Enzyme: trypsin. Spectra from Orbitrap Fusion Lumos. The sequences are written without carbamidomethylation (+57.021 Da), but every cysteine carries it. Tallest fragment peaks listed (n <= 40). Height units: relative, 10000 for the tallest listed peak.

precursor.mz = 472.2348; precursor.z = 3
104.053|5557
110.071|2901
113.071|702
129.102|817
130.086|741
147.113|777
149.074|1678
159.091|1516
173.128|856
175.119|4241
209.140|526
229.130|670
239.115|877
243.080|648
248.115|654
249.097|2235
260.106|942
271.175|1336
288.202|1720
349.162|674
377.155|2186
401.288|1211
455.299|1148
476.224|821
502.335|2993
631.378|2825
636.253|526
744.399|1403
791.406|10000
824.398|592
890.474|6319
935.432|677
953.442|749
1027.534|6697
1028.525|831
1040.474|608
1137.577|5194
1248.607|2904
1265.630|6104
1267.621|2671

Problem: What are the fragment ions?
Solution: 175.119 = y1 | 288.202 = y2 | 401.288 = y3 | 502.335 = y4 | 631.378 = y5 | 791.406 = y6 | 890.474 = y7 | 1027.534 = y8 | 260.106 = b2 | 271.175 = y2-NH3 | 1137.577 = y9-H2O | 1265.630 = y10-H2O | 243.080 = b2-NH3 | 104.053 = imm. M | 110.071 = imm. H

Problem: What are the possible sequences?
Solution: MQQHVCETIIR [firm, 99%]

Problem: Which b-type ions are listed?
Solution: b2.